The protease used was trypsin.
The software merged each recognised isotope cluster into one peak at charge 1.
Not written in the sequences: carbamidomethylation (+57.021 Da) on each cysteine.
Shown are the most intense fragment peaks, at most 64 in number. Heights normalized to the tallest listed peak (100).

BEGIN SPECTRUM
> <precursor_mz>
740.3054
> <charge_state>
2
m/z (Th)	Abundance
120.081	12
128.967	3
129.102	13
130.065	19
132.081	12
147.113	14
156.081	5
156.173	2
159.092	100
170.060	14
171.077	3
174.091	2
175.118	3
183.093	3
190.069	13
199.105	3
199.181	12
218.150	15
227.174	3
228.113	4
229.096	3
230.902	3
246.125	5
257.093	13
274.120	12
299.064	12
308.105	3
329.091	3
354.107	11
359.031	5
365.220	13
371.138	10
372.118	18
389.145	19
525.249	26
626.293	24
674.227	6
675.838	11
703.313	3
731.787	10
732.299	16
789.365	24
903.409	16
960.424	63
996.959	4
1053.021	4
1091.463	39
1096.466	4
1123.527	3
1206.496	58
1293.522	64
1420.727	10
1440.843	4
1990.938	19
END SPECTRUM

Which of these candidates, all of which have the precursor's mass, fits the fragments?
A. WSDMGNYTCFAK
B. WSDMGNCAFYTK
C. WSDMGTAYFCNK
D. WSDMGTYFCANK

A, peptide WSDMGNYTCFAK. Matched b and y ions: 13 for A, 9 for B, 8 for C and 8 for D.

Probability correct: 99%
Fragment assignments:
Imm-F	120.081
y1-H2O	129.102
y1	147.113
Imm-W	159.092
y2	218.150
a2	246.125
b2	274.120
internal-CF	308.105
y3	365.220
b3-H2O	371.138
b3	389.145
y4	525.249
y5	626.293
b6-NH3	674.227
precursor-NH3^2+	731.787
y6	789.365
y7	903.409
y8	960.424
y9	1091.463
y10	1206.496
y11	1293.522